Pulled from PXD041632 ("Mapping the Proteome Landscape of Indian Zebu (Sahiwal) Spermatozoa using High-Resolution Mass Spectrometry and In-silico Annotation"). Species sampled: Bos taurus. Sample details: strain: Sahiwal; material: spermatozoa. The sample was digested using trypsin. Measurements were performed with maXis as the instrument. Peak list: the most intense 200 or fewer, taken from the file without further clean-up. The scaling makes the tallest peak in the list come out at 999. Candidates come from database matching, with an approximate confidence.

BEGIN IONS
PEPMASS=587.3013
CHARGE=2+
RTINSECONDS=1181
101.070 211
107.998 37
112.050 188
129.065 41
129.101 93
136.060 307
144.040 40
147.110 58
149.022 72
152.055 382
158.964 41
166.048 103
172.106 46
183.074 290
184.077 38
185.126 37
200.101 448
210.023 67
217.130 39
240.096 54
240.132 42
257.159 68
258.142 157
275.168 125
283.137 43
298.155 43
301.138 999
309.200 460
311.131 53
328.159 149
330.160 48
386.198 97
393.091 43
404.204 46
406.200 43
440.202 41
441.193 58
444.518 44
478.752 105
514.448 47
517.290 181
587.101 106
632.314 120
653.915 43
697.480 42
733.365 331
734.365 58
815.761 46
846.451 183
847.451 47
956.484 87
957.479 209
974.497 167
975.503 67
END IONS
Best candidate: AQQLTDLEQK, confident, 99%
Modified residues: none
Chemical formula: C49H84N14O19
Mass error: -13.3 ppm
Intensity explained: 50%
Bonds covered: 8 of 9
From protein: Leucine zipper protein 2 (LUZP2, A0AAA9SFB0)
Protein's organism: Bos taurus
Order not shown by the fragments: A1-Q2
Peak labels: {"101.070": "immonium Q", "129.101": "y1-H2O", "147.110": "y1", "172.106": "a2", "183.074": "b2-NH3", "184.077": "b2-NH3 M+1", "200.101": "b2", "257.159": "y2-H2O", "258.142": "y2-NH3", "275.168": "y2", "311.131": "b3-NH3", "328.159": "b3", "330.160": "int. LTD", "386.198": "y3-H2O", "404.204": "y3", "478.752": "y8-H2O²⁺", "517.290": "y4", "632.314": "y5", "733.365": "y6", "734.365": "y6 M+1", "846.451": "y7", "847.451": "y7 M+1", "956.484": "y8-H2O", "957.479": "y8-NH3", "974.497": "y8", "975.503": "y8 M+1"}